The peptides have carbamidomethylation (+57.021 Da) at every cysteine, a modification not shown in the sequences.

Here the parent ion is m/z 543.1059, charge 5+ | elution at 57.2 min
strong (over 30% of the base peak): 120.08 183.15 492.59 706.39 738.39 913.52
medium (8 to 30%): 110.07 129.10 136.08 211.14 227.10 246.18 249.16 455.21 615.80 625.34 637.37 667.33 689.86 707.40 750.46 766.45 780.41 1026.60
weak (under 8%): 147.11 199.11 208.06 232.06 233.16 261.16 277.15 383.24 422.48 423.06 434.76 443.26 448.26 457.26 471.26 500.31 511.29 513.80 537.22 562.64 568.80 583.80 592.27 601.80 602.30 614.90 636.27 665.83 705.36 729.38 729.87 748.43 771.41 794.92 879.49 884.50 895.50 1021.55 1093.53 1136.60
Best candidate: YLKLFTFLPLPEIDHIM(+15.99)QLHVK
Estimated probability: 99%
Modified residues: oxidation on M17 | Error: +0.4 ppm | Intensity explained: 78% | Bond coverage: 15 of 21 | Protein: Tyrosine--tRNA ligase, mitochondrial (YARS2, Q9Y2Z4) | Precursor neutral mass: 2710.493 Da | Order not fixed by the main ion series: Y1-L2, K3-T6, M17-L19
Fragment matches:
- immonium H, 110.07
- immonium F, 120.08
- y1-H2O, 129.10
- immonium Y, 136.08
- y1, 147.11
- int(LP-CO), 183.15
- int(PE-CO), 199.11
- int(LP), 211.14
- int(PE), 227.10
- int(LF-CO), 233.16
- y2, 246.18
- a2, 249.16
- int(LF), 261.16
- b2, 277.15
- y3, 383.24
- b7-H2O(2+), 448.26
- int(PEID), 455.21
- b7(2+), 457.26
- y12(3+), 492.59
- y8(2+), 511.29
- b8(2+), 513.80
- y14(3+), 562.64
- y9(2+), 568.80
- int(PEIDH), 592.27
- y10(2+), 625.34
- y11(2+), 689.86
- int(PEIDHI), 705.36
- y12-CH4SO(2+), 706.39
- y12-H2O(2+), 729.38
- y12-NH3(2+), 729.87
- y12(2+), 738.39
- b6-H2O, 748.43
- b6, 766.45
- y6, 771.41
- y13(2+), 794.92
- y7, 884.50
- b7-H2O, 895.50
- b7, 913.52
- y8, 1021.55
- b8, 1026.60
- y9, 1136.60

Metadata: The sample is from Homo sapiens. Proteolytic enzyme: trypsin. Dissociation method: HCD.